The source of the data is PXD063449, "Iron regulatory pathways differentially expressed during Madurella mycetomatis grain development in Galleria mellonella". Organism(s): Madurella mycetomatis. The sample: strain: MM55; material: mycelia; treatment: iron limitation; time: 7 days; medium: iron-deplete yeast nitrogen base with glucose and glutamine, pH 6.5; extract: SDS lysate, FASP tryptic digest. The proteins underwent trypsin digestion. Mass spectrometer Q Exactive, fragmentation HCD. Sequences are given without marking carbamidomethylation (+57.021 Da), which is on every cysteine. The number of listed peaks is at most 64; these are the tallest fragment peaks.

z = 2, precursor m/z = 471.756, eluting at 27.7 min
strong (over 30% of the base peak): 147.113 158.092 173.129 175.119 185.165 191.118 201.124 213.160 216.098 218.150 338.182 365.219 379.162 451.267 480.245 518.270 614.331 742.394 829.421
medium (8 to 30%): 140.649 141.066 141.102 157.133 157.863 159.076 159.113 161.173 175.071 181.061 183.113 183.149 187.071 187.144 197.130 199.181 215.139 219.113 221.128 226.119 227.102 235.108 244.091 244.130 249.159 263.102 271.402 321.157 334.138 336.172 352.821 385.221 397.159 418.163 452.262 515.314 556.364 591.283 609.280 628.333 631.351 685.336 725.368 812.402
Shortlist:
1) LSQYLYR (prob. 99%)
Modifications: none; Formula: C44H67N11O12; Monoisotopic mass: 941.4971 Da; Matched intensity: 37%; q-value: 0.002; Protein: Orotidine 5'-phosphate decarboxylase (MMYC01_201197, A0A175VS03); Taxon: Madurella mycetomatis; Neutral mass: 941.497 Da
Peak identities:
- 175.119: y1
- 338.182: y2
- 451.267: y3
- 614.331: y4
- 742.394: y5
- 829.421: y6
- 201.124: b2
- 158.092: y1-NH3
- 321.157: y2-NH3
- 725.368: y5-NH3
- 812.402: y6-NH3
- 183.113: b2-H2O
- 173.129: a2
- 379.162: int SQY